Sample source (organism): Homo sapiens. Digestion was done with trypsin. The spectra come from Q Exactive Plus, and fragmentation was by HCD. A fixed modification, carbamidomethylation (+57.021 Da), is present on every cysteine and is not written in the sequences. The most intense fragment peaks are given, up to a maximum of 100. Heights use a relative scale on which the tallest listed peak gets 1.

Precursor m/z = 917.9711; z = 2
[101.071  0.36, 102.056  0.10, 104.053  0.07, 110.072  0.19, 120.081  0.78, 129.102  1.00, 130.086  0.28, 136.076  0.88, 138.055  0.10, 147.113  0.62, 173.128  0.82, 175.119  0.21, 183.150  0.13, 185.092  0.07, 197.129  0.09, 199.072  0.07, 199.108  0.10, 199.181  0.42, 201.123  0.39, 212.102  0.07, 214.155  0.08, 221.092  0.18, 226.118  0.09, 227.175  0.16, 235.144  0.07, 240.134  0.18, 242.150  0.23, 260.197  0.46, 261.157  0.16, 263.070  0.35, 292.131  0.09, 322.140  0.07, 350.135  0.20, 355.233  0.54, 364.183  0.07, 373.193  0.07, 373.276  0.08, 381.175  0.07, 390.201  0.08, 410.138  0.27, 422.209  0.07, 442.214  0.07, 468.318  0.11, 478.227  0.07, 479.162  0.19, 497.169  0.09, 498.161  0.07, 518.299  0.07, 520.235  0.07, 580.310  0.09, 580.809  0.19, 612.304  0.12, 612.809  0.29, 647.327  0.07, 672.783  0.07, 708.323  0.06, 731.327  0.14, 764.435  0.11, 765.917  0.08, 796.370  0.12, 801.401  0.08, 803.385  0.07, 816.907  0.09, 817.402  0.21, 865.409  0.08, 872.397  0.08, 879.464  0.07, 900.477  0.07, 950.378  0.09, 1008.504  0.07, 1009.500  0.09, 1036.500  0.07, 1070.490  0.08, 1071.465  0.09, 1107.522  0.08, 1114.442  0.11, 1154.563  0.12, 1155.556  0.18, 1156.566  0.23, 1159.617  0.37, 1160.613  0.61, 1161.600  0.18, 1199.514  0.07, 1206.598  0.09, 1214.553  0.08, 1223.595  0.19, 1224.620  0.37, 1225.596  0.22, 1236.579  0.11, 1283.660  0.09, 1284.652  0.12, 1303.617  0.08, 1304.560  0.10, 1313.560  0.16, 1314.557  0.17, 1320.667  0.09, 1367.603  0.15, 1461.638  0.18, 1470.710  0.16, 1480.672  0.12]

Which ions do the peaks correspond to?
101.071 (Imm-Q); 102.056 (Imm-E); 104.053 (Imm-M); 129.102 (y1-H2O); 130.086 (y1-NH3); 147.113 (y1); 199.181 (a2); 227.175 (b2); 261.157 (y2); 355.233 (b3); 390.201 (y3); 468.318 (b4); 518.299 (y4); 647.327 (y5); 796.370 (y13-NH3^2); 865.409 (y7); 1107.522 (y9); 1236.579 (y10); 1303.617 (y11-CH4SO); 1367.603 (y11)

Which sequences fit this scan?
LIQLMEEIM[Oxidation]AEKENK
Confidence: very strong
Alternative assignments: none

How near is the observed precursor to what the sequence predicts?
The error is +3.3 ppm relative to the theoretical m/z of 917.9681.

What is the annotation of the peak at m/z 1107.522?
m/z 1107.522: y9, the last 9 residues (EIMAEKENK), charge 1+.

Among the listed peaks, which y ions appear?
y1, y2, y3, y4, y5, y7, y9, y10 and y11.